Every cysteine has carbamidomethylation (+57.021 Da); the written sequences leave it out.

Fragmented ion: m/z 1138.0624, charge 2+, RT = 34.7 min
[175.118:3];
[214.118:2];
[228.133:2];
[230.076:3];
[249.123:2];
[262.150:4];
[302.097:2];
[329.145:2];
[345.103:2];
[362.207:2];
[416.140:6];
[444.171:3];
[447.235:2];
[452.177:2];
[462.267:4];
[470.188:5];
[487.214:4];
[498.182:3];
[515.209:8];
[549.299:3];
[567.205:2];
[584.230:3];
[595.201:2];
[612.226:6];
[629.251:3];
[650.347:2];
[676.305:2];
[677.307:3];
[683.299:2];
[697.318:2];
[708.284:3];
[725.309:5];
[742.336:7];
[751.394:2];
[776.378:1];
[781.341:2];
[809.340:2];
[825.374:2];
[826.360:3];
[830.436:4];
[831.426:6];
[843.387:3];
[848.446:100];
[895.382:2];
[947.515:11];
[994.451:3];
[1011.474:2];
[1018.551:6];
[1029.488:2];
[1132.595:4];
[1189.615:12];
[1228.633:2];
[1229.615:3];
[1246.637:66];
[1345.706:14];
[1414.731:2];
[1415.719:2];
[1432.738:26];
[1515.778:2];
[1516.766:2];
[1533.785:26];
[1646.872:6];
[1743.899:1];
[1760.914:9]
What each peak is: 175.12 y1 | 214.12 int. NV | 228.13 int. NL | 230.08 int. DN | 262.15 y2 | 302.10 b3 | 329.15 int. DNV | 345.10 int. DDN | 416.14 b4 | 444.17 int. DDNV | 462.27 y4 | 487.21 a5 | 498.18 b5-NH3 | 515.21 b5 | 549.30 y5 | 612.23 b6-NH3 | 629.25 b6 | 650.35 y6 | 725.31 b7-NH3 | 742.34 b7 | 751.39 y7 | 825.37 b8-H2O | 826.36 b8-NH3 | 830.44 y8-H2O | 831.43 y8-NH3 | 843.39 b8 | 848.45 y8 | 947.52 y9 | 1011.47 b10-H2O | 1018.55 y10 | 1029.49 b10 | 1132.60 y11 | 1189.62 y12 | 1228.63 y13-H2O | 1229.62 y13-NH3 | 1246.64 y13 | 1345.71 y14 | 1414.73 y15-H2O | 1415.72 y15-NH3 | 1432.74 y15 | 1515.78 y16-H2O | 1516.77 y16-NH3 | 1533.79 y16 | 1646.87 y17 | 1743.90 y18-NH3 | 1760.91 y18
First choice: ADDNVNLTSVGGNAVPTTSSISR, very high
Mods: none | Calculated monoisotopic mass: 2274.1088 Da | Share of listed intensity explained: 91% | Bond coverage: 19 of 22 | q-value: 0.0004 | Protein's organism: Flavobacterium johnsoniae | Measured neutral mass: 2274.110 Da | Order not fixed by the main ion series: A1-D3, S20-I21

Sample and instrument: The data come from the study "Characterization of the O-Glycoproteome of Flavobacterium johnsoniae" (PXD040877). The sample comes from Flavobacterium johnsoniae UW101. Sample conditions: strain: UW101; extract: SDS-PAGE gel bands, trypsin digest. Peptides were produced with trypsin as the protease. Instrument of acquisition: Orbitrap Fusion Lumos.